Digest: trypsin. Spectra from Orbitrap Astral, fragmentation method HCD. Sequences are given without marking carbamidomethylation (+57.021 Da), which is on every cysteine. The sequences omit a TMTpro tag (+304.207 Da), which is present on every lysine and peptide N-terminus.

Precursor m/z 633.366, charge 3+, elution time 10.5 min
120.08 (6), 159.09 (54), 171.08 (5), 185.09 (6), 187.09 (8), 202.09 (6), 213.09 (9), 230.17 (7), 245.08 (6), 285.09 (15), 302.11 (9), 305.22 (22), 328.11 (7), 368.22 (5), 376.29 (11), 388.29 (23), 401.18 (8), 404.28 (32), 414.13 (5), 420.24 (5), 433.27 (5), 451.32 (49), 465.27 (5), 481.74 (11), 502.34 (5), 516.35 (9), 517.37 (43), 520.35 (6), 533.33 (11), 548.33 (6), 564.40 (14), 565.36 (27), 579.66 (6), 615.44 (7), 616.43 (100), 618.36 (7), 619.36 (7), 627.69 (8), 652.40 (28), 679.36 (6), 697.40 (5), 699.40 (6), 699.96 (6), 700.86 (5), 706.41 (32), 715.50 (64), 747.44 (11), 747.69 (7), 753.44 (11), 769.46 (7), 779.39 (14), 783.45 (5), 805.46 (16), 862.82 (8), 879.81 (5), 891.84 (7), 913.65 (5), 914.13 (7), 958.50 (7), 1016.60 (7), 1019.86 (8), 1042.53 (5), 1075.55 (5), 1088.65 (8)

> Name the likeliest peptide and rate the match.
VLVVWDETSNK
Posterior probability: 0.99
Lower-ranked matches: none

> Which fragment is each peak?
y1: 451.32
y2: 565.36
y3: 652.40
y4: 753.44
b1: 404.28
b2: 517.37
b3: 616.43
b4: 715.50
b6: 1016.60
y2-NH3: 548.33
y4-H2O^2: 368.22
a1: 376.29
parent-NH3^3: 627.69
internal-DE: 245.08
internal-WD: 302.11
internal-VWD: 401.18
imm(W): 159.09
whole tag: 305.22